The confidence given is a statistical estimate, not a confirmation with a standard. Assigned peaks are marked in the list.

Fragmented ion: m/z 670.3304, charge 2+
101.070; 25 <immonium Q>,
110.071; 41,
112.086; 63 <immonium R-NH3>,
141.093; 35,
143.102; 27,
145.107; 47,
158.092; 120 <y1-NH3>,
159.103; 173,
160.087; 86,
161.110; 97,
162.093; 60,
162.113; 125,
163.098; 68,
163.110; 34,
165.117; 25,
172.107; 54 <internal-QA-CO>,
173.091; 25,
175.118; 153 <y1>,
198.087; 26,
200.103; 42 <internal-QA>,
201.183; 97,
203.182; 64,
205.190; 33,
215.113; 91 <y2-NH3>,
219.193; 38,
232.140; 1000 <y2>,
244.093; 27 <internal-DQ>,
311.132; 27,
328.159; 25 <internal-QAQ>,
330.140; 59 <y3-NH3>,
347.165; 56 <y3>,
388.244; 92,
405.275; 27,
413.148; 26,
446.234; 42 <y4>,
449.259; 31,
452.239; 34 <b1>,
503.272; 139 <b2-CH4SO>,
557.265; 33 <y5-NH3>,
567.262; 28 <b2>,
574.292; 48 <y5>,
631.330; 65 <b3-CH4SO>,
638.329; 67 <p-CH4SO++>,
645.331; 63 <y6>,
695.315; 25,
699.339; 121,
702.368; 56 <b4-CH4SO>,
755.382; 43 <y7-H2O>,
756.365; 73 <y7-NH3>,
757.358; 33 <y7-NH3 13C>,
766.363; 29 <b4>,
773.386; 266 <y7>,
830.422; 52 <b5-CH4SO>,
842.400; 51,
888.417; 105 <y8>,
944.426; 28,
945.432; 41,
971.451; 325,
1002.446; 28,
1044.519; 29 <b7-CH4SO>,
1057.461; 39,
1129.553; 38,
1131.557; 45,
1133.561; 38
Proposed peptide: (itraq8)-M(ox)DQAQVDGR
Est. probability: 99%
Not ruled out: none in contention
Explained intensity: 58% | Bonds covered: 8 of 8 | Neutral mass: 1338.646 Da | Residues the ladder does not order: none

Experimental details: Source species: Phaeodactylum tricornutum. Conditions of this sample: material: cells; fraction: fraction 2. Measurements were performed with LTQ Orbitrap Velos as the instrument.